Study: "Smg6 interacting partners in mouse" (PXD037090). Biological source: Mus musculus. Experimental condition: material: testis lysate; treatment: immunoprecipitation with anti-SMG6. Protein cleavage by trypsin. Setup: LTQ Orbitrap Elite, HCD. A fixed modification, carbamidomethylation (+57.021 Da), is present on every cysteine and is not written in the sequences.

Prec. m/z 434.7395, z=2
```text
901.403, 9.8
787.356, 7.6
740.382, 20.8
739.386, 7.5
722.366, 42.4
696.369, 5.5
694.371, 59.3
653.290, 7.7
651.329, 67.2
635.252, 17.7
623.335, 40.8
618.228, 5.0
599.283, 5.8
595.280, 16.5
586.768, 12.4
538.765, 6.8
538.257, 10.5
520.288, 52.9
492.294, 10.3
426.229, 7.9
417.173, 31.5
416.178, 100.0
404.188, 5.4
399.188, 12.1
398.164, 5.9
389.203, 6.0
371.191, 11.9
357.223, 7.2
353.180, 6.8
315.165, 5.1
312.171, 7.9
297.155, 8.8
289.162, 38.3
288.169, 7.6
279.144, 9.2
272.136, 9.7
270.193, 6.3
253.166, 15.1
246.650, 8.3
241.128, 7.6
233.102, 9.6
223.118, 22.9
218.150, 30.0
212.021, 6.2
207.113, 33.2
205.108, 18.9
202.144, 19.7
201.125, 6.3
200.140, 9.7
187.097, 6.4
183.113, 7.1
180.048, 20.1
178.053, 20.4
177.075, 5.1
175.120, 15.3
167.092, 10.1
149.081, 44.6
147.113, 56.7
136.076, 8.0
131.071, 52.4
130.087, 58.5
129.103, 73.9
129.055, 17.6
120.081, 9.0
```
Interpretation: IRSYMAK, 0.98
PTMs: none
Matched intensity: 43%
Backbone bonds with an ion: 5 of 6
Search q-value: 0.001
Order not fixed by the main ion series: I1-R2
Annotated peaks: y_1-H2O at 129.103, y_1-NH3 at 130.087, imm. Y at 136.076, y_1 at 147.113, y_2-H2O at 200.140, y_2-NH3 at 201.125, y_2 at 218.150, b_2-NH3 at 253.166, b_2 at 270.193, b_3 at 357.223, precursor-NH3(2+) at 426.229, a_4 at 492.294, b_4 at 520.288, y_5 at 599.283, a_5 at 623.335, b_5 at 651.329, a_6 at 694.371, b_6 at 722.366